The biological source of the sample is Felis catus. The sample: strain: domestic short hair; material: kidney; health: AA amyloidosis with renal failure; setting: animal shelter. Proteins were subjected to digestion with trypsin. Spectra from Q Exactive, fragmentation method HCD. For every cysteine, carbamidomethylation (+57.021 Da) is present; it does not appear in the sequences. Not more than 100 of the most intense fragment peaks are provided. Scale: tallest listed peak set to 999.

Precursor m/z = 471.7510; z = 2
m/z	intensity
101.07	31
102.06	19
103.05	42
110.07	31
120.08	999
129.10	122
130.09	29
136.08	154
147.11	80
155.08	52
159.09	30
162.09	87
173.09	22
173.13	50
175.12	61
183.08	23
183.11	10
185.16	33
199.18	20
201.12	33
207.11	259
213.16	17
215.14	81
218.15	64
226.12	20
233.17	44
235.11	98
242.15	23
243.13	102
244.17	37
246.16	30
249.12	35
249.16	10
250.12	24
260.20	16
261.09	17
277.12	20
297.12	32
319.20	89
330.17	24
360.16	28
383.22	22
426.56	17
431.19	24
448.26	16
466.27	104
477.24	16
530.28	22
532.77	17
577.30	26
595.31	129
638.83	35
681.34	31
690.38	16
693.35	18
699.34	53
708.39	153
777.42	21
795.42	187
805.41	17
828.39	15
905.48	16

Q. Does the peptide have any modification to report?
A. None.

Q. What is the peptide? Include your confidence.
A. FSIEFTAK
Posterior probability: 99%

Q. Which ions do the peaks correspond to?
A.
y1 +K: 147.11
y2 +A: 218.15
y3 +T: 319.20
y4 +F: 466.27
y5 +E: 595.31
y6 +I: 708.39
y7 +S: 795.42
b2 +FS: 235.11
b4 +IE: 477.24
y1-18: 129.10
y1-17: 130.09
y2-17: 201.12
y4-18: 448.26
y5-18: 577.30
y6-18: 690.38
a2: 207.11
TA-18 internal: 155.08
TA internal: 173.09
IE-28 internal: 215.14
IE internal: 243.13
FT internal: 249.12
EF internal: 277.12
immonium E: 102.06
immonium F: 120.08

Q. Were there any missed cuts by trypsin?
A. Missed sites: 0.

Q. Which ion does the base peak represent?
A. The m/z 120.08 peak is immonium F, meaning the immonium ion of phenylalanine.

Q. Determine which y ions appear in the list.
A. y1, y2, y3, y4, y5, y6 and y7.

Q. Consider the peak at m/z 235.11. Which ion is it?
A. The annotation at m/z 235.11 is b2, which stands for the first 2 residues (FS), charge 1+.